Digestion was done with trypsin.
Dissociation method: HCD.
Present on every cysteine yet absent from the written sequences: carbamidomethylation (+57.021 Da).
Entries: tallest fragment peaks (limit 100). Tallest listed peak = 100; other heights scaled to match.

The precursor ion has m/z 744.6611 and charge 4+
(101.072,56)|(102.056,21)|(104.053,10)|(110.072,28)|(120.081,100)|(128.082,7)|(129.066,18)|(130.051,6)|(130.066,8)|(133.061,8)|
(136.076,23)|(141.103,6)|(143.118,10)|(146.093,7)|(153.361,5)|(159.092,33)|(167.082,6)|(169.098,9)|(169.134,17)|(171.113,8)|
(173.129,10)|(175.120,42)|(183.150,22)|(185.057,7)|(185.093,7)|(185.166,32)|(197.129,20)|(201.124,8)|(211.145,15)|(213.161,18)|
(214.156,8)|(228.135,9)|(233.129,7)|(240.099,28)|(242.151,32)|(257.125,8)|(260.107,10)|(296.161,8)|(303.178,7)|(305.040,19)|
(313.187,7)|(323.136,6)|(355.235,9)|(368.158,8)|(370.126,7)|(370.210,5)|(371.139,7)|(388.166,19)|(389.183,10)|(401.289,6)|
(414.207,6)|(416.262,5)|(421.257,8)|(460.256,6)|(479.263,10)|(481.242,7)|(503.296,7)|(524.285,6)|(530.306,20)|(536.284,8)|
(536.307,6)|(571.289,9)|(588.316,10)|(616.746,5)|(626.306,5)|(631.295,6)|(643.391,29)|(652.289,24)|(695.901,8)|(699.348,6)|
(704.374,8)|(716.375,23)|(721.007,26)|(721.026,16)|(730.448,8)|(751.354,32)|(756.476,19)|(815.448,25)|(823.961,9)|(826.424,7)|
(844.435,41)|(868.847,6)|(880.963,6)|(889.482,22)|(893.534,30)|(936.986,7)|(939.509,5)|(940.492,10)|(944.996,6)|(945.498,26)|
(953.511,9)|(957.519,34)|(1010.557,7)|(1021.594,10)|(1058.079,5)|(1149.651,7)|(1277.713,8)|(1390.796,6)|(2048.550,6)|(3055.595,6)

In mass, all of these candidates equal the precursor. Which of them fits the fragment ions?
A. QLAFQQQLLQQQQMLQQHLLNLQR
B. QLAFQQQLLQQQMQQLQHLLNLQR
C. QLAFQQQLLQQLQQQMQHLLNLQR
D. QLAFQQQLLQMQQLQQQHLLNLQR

It is D, QLAFQQQLLQMQQLQQQHLLNLQR.

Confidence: firm
Annotated peaks:
175.120: y1
303.178: y2
416.262: y3
530.306: y4
643.391: y5
756.476: y6
893.534: y7
1021.594: y8
1149.651: y9
1277.713: y10
1390.796: y11
695.901: y11²⁺
823.961: y13²⁺
889.482: y14²⁺
953.511: y15²⁺
242.151: b2
313.187: b3
460.256: b4
588.316: b5
716.375: b6
844.435: b7
957.519: b8
815.448: y13-NH3²⁺
880.963: y14-NH3²⁺
944.996: y15-NH3²⁺
1058.079: y17-NH3²⁺
296.161: b3-NH3
571.289: b5-NH3
699.348: b6-NH3
826.424: b7-H2O
939.509: b8-H2O
940.492: b8-NH3
101.072: a1
214.156: a2
228.135: internal-LN
257.125: internal-QQ
260.107: internal-QM
355.235: internal-QLL
370.210: internal-QQL
388.166: internal-QMQ
104.053: Imm-M
110.072: Imm-H
120.081: Imm-F